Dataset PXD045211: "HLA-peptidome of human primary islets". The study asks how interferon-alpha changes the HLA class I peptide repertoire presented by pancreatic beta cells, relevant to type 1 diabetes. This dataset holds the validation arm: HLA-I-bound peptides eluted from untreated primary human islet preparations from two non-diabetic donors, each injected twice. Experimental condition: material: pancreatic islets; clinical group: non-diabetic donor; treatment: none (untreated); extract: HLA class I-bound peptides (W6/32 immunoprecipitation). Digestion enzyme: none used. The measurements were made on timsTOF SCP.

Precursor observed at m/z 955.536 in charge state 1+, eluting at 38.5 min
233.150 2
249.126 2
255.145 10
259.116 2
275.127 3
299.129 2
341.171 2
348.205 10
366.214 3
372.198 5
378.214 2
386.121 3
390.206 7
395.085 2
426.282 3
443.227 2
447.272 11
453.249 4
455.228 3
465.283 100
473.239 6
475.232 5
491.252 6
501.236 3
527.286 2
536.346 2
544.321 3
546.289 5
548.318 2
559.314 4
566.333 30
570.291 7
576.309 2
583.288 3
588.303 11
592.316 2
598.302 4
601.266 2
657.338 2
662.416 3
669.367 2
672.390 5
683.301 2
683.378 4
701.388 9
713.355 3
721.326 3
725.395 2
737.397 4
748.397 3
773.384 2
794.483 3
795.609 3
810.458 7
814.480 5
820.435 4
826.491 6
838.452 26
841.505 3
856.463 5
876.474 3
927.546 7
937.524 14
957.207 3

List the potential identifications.
EFLTPLHV
Assignment confidence: very strong

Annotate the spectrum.
| m/z | ion |
|---|---|
| 255.145 | y2 |
| 465.283 | y4 |
| 566.333 | y5 |
| 826.491 | y7 |
| 390.206 | b3 |
| 491.252 | b4 |
| 588.303 | b5 |
| 701.388 | b6 |
| 838.452 | b7 |
| 447.272 | y4-H2O |
| 548.318 | y5-H2O |
| 473.239 | b4-H2O |
| 570.291 | b5-H2O |
| 683.378 | b6-H2O |
| 820.435 | b7-H2O |
| 249.126 | a2 |
| 810.458 | a7 |
| 937.524 | precursor-H2O |
| 348.205 | internal PLH |

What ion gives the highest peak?
The peak at m/z 465.283 is the ion y4, which here means the last 4 residues (PLHV), charge 1+.

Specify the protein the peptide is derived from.
Poly [ADP-ribose] polymerase tankyrase-2 (TNKS2, Q9H2K2), residues 399 to 406.

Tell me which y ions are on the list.
y2, y4, y5 and y7.